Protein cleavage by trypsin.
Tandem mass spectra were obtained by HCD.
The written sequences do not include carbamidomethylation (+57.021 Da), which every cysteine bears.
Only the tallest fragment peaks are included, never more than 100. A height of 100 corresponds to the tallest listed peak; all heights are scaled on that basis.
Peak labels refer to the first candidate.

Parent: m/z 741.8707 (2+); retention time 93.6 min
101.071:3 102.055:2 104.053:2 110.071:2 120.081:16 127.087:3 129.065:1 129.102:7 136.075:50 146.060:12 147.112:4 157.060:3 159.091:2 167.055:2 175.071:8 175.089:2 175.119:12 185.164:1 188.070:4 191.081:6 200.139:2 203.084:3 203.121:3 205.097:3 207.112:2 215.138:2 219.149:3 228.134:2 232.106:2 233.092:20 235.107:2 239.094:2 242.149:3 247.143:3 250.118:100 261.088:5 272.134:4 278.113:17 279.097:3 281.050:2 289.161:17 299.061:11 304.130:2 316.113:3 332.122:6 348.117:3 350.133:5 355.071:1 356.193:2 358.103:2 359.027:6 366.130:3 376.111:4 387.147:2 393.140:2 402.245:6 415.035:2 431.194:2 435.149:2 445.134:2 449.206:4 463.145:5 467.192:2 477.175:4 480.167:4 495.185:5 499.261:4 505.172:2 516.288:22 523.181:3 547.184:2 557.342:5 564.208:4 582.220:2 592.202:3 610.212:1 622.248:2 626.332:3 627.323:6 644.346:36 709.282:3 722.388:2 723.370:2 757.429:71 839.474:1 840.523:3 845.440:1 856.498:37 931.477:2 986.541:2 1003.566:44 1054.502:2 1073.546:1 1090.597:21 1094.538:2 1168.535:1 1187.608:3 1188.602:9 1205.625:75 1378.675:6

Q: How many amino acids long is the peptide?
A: It contains 12 residues.

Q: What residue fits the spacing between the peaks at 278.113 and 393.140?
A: Measured gap 115.027 versus residue mass 115.027: a match to asparagine (N) with deamidation.

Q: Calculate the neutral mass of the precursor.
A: 1481.727 Da; that is (m/z − 1.00728) times 2.

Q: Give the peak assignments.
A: y1 = 175.119; y2 = 289.161; y3 = 402.245; y4 = 516.288; y5 = 644.346; y6 = 757.429; y7 = 856.498; y8 = 1003.566; y9 = 1090.597; y10 = 1205.625; b2 = 278.113; b3 = 393.140; b4 = 480.167; y2-17 = 272.134; y4-17 = 499.261; y5-17 = 627.323; y7-17 = 839.474; y8-17 = 986.541; y10-18 = 1187.608; y10-17 = 1188.602; b2-17 = 261.088; b3-17 = 376.111; b4-17 = 463.145; b5-17 = 610.212; b6-17 = 709.282; a2 = 250.118; internal-NL-28 = 200.139; internal-SF-28 = 207.112; internal-FV-28 = 219.149; internal-NL = 228.134; internal-SF = 235.107; internal-LQ = 242.149; internal-FV = 247.143; internal-YN(+0.98) = 279.097; internal-N(+0.98)SF-18 = 332.122; internal-YN(+0.98)S-18 = 348.117; internal-N(+0.98)SF = 350.133; internal-LQN = 356.193; internal-YN(+0.98)S = 366.130; immonium Q = 101.071; immonium F = 120.081; immonium Y = 136.075

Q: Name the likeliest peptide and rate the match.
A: NYN(+0.98)SFVLQNLNR - very high

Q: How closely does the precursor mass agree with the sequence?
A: Expected m/z 741.8704; deviation +0.4 ppm.

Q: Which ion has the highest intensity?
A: Peak m/z 250.118 -> a2: the first 2 residues (NY), charge 1+, minus CO.